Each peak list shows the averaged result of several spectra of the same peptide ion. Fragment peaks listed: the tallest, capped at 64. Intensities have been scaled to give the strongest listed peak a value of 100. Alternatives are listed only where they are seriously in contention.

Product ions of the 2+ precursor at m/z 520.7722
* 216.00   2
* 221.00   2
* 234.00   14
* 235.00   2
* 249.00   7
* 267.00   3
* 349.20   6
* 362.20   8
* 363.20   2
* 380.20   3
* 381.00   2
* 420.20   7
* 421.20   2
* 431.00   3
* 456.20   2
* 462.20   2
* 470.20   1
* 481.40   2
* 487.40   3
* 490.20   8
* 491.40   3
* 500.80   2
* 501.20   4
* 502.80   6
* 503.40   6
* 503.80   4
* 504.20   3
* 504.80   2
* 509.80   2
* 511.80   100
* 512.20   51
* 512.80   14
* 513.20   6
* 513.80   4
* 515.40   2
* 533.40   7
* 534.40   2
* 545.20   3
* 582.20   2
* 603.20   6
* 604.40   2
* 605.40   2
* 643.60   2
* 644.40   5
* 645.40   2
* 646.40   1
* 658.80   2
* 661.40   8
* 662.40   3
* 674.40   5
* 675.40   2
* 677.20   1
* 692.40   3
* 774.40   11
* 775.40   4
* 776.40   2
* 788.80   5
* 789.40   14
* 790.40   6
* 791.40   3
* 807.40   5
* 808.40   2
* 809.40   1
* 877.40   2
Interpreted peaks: 234.00: y2; 349.20: y3; 420.20: y4; 661.40: y6; 774.40: y7; 380.20: b3; 692.40: b6; 807.40: b7; 644.40: y6-NH3; 249.00: b2-H2O; 362.20: b3-H2O; 490.20: b4-H2O; 674.40: b6-H2O; 789.40: b7-H2O; 511.80: prec-H2O^2+; 363.20: b3-H2O isotope; 421.20: y4 isotope; 491.40: b4-H2O isotope; 645.40: y6-NH3 isotope; 662.40: y6 isotope; 775.40: y7 isotope; 808.40: b7 isotope
Peptide: EHIQLADSK
Probability: 0.99
Bond coverage: 5 of 8 | Residues the ladder does not order: E1-H2, Q4-L5, S8-K9

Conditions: The biological source of the sample is Danio rerio. Dissociation method: CID. Fragment tolerance: 0.5 m/z.